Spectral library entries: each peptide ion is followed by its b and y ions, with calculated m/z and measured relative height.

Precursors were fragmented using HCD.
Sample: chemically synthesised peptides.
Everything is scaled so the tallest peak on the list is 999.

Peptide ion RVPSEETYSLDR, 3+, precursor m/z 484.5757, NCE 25
175.119 [108] (y1+)
177.118 [11] (b3++)
245.635 [21] (y4++)
256.177 [106] (b2+)
285.156 [17] (b5++)
290.146 [91] (y2+)
327.166 [135] (y5++)
349.677 [50] (b6++)
353.230 [15] (b3+)
377.690 [48] (y6++)
400.201 [112] (b7++)
403.230 [213] (y3+)
440.262 [132] (b4+)
481.733 [6] (b8++)
490.262 [999] (y4+)
525.249 [20] (b9++)
569.304 [434] (b5+)
598.775 [10] (y10++)
653.325 [568] (y5+)
698.347 [476] (b6+)
754.373 [272] (y6+)
799.394 [270] (b7+)
883.416 [54] (y7+)
962.458 [23] (b8+)

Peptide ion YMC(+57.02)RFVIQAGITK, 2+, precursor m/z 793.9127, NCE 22
147.113 [252] (y1+)
248.160 [999] (y2+)
418.266 [393] (y4+)
613.794 [197] (b10++)
617.362 [178] (y6+)
970.464 [247] (b7+)
1098.522 [211] (b8+)
1169.559 [227] (b9+)
1339.665 [492] (b11+)
1440.713 [166] (b12+)

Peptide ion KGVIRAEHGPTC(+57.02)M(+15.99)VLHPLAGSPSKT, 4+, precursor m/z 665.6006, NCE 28
120.066 [235] (y1+)
248.160 [148] (y2+)
429.240 [476] (y9++)
432.245 [127] (y4+)
446.262 [97] (b8++)
474.772 [164] (b9++)
497.769 [84] (y10++)
518.262 [61] (b14+++)
571.288 [151] (y16+++)
576.299 [82] (y6+)
590.296 [120] (y17+++)
601.643 [336] (b16+++)
671.689 [191] (b18+++)
695.368 [254] (b19+++)
714.375 [143] (b20+++)
743.386 [449] (b21+++)
757.379 [93] (y14++)
775.737 [87] (b22+++)
776.890 [412] (b14++)
804.747 [999] (b23+++)
825.426 [95] (y23+++)
833.432 [504] (b15++)
844.433 [145] (y24+++)
847.446 [98] (b24+++)
856.429 [128] (y16++)
857.473 [333] (y9+)
891.516 [166] (b8+)
901.961 [550] (b16++)
1114.575 [88] (b21++)

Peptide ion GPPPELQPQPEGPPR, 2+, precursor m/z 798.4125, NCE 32
155.081 [613] (b2+)
175.119 [29] (y1+)
252.134 [171] (b3+)
349.187 [26] (b4+)
369.224 [41] (y3+)
426.246 [156] (y4+)
478.230 [63] (b5+)
591.314 [79] (b6+)
652.341 [133] (y6+)
672.849 [54] (y12++)
719.372 [113] (b7+)
721.375 [999] (y13++)
769.902 [114] (y14++)
780.400 [33] (y7+)
816.425 [15] (b8+)
877.453 [755] (y8+)
944.484 [34] (b9+)
1005.511 [217] (y9+)
1118.595 [115] (y10+)
1170.579 [13] (b11+)
1247.638 [63] (y11+)
1344.691 [629] (y12+)
1441.743 [774] (y13+)